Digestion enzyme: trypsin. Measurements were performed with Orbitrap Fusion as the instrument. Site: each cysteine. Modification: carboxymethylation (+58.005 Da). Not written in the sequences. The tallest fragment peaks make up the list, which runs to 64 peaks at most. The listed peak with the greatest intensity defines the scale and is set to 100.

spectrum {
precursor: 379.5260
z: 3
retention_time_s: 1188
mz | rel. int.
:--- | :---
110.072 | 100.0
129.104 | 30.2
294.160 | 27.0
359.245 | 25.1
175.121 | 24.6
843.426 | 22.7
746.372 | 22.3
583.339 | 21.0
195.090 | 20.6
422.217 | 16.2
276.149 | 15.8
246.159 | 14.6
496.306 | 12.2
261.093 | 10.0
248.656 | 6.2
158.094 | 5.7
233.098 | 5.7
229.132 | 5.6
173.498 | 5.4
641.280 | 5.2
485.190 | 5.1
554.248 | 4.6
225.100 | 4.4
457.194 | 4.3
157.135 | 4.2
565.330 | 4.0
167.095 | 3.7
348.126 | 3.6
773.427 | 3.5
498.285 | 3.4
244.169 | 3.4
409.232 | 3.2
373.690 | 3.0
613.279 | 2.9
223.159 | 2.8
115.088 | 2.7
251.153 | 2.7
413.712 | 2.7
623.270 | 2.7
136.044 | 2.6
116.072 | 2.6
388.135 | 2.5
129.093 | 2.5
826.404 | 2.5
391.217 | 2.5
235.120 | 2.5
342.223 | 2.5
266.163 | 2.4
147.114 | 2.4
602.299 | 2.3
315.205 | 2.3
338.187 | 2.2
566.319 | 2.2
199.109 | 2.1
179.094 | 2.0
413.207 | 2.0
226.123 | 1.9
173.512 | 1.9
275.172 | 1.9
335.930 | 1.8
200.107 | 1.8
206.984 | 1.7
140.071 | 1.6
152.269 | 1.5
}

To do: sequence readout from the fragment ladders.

Since the precursor at m/z 379.5260 has charge 3+, its neutral mass is 1135.556 Da.

Series: y; read from: C-terminus; start: water plus a proton (19.018):
y1 175.121: +156.103 = R
y2 246.159: +71.038 = A
y3 359.245: +113.086 = L/I
y4 496.306: +137.061 = H
y5 583.339: +87.033 = S
y6 746.372: +163.033 = M(+31.99)
y7 843.426: +97.054 = P
What is left from the last y ion to MH+: 293.14 = a gap that this step does not resolve

b-ion series, N-terminus onward, starting at 1.007 (a proton):
b2 195.090: +194.083 = a mass that would fit G + H
b3 294.160: +99.070 = V
b4 391.217: +97.057 = P
b5 554.248: +163.031 = M(+31.99)
b6 641.280: +87.032 = S

Sequence with mass gaps: <194.083>VPM[Dioxidation]SHLAR. L is written for L/I.

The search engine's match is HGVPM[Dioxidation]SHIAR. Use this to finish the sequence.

- HG: calculated 194.080, observed 194.083
Whole peptide: calculated 1135.556 Da, measured 1135.556.

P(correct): 0.90
Peaks accounted for:
imm. H 110.072
y1-NH3 158.094
a2 167.095
y1 175.121
b2 195.090
int. HI-CO 223.159
int. SH 225.100
y2-NH3 229.132
int. PM[Dioxidation]-CO 233.098
y2 246.159
y4++ 248.656
int. HI 251.153
int. PM[Dioxidation] 261.093
a3 266.163
b3-H2O 276.149
b3 294.160
int. SHI 338.187
int. PM[Dioxidation]S 348.126
y3 359.245
y6++ 373.690
int. M[Dioxidation]SH 388.135
b4 391.217
y7-H2O++ 413.207
y7++ 422.217
int. PM[Dioxidation]SH 485.190
y4 496.306
b5 554.248
y5-H2O 565.330
y5 583.339
b6-H2O 623.270
b6 641.280
y6 746.372
y7-NH3 826.404
y7 843.426